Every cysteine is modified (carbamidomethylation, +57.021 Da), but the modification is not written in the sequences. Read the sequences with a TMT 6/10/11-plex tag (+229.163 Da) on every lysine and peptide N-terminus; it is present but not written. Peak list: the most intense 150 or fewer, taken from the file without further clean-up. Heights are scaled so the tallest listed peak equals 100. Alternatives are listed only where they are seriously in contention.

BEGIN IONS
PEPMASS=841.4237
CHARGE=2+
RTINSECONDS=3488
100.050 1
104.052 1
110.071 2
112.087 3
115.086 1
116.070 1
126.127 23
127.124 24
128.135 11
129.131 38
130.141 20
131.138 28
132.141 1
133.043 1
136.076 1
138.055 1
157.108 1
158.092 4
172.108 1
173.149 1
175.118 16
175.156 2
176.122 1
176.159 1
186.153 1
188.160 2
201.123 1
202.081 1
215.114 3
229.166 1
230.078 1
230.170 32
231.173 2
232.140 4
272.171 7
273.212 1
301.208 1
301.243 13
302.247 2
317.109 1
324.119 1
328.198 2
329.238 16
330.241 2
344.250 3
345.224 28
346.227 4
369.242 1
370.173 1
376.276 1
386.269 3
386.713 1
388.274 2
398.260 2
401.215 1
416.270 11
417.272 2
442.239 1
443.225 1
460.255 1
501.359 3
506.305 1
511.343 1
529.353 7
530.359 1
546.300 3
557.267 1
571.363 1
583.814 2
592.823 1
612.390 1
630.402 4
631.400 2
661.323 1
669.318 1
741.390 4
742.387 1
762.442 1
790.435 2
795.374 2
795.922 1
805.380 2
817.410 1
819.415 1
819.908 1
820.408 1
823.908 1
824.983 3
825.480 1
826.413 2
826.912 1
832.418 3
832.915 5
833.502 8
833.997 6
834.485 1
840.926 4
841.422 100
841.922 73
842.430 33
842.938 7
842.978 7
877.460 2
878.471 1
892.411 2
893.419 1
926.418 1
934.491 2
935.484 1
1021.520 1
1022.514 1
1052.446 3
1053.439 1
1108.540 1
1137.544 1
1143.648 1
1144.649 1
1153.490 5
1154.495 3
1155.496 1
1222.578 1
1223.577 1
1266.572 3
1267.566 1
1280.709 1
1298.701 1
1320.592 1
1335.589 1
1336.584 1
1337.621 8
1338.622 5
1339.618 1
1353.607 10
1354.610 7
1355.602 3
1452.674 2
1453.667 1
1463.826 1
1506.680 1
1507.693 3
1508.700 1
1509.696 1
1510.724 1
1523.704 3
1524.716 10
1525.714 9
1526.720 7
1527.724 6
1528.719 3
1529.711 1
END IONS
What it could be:
1. VSITCSGSSNN[Deamidated]IGR: near certain, 99%
Modifications: deamidation on N11 | Formula: C64[13C]4H117N20[15N]O26S | Error: +1.5 ppm | Neutral mass: 1680.833 Da
Annotated peaks: Imm-R-NH3 (112.087) | reporter ion (126.127) | reporter ion (127.124) | reporter ion (128.135) | reporter ion (129.131) | reporter ion (130.141) | reporter ion (131.138) | reporter ion isotope (132.141) | Imm-C(cam) (133.043) | y1-H2O+ (157.108) | y1-NH3+ (158.092) | y1+ (175.118) | y1+ isotope (176.122) | internal SI (201.123) | internal SN (202.081) | y2-NH3+ (215.114) | internal NN[Deamidated] (230.078) | intact tag (230.170) | intact tag isotope (231.173) | y2+ (232.140) | a1+ (301.243) | a1+ isotope (302.247) | internal SNN[Deamidated] (317.109) | y3-NH3+ (328.198) | b1+ (329.238) | b1+ isotope (330.241) | y3+ (345.224) | y3+ isotope (346.227) | a2+ (388.274) | b2-H2O+ (398.260) | b2+ (416.270) | b2+ isotope (417.272) | y4-H2O+ (442.239) | y4-NH3+ (443.225) | y4+ (460.255) | a3+ (501.359) | b3-H2O+ (511.343) | b3+ (529.353) | b3+ isotope (530.359) | y5-NH3+ (557.267) | b4-H2O+ (612.390) | b4+ (630.402) | b4+ isotope (631.400) | y6+ (661.323) | a5+ (762.442) | b5+ (790.435) | y8+ (805.380) | precursor-H2O++ (832.418) | precursor-NH3++ (832.915) | precursor++ (841.422) | precursor++ isotope (841.922) | precursor++ 2nd isotope (842.430) | precursor++ 3rd isotope (842.938) | b6+ (877.460) | b6+ isotope (878.471) | y9+ (892.411) | y9+ isotope (893.419) | b7+ (934.491) | b8+ (1021.520) | b8+ isotope (1022.514) | y10+ (1052.446) | b9+ (1108.540) | y11+ (1153.490) | y11+ isotope (1154.495) | y11+ 2nd isotope (1155.496) | y12+ (1266.572) | y12+ isotope (1267.566) | b11-NH3+ (1320.592) | y13-H2O+ (1335.589) | y13-NH3+ (1336.584) | b11+ (1337.621) | b11+ isotope (1338.622) | b11+ 2nd isotope (1339.618) | y13+ (1353.607) | y13+ isotope (1354.610)

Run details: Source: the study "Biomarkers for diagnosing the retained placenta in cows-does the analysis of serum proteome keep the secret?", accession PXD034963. The sample originates from Bos taurus. The sample: material: serum; time: 12-24 h after calving; mixed groups: retained placenta and physiologic puerperium samples plus pooled internal standard. For digestion, trypsin was used. Acquired on Q Exactive.